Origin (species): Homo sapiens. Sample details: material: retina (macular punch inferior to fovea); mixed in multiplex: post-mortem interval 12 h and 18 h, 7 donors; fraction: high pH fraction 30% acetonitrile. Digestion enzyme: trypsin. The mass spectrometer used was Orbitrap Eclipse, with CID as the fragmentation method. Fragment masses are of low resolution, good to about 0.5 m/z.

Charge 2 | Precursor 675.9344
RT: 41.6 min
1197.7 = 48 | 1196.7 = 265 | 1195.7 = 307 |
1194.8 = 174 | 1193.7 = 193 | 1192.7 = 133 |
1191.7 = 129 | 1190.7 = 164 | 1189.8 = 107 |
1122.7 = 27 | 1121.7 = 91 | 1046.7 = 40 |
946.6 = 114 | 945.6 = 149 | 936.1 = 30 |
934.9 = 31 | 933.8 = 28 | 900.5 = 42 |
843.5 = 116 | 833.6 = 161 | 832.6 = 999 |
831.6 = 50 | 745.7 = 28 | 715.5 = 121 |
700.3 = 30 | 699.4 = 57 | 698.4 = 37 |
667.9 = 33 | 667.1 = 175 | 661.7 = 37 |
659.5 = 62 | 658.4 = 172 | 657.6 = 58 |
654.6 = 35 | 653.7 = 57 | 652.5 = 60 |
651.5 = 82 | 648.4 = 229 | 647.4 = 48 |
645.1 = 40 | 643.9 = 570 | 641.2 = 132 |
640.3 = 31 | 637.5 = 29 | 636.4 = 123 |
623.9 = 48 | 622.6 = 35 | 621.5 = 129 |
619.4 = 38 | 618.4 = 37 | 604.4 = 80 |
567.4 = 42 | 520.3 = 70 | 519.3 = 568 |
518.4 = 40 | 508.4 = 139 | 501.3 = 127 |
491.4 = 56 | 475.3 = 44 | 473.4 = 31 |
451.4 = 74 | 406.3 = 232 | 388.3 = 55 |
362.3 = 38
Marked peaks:
406.3	b1
451.4	y1
473.4	y6²⁺
501.3	b2-H2O
508.4	y2
519.3	b2
520.3	b2 13C
618.4	y3-H2O
619.4	y3-NH3
636.4	y3
637.5	y3 13C
667.1	p-H2O²⁺
715.5	b4
832.6	y5
833.6	y5 13C
843.5	b5
900.5	b6
945.6	y6
946.6	y6 13C
Putative IDs:
  (+304.21)-TIPVQGK(+304.21), probability 0.98
Modifications: a TMTpro tag on the N-terminus and a TMTpro tag on K7
Precursor mass error: +1.1 ppm
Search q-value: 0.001
Protein match: Isoform 3 of Microtubule-associated protein 4 (MAP4, P27816-3)
Residues: 142-148
Protein's organism: Homo sapiens
Measured neutral mass: 1349.854 Da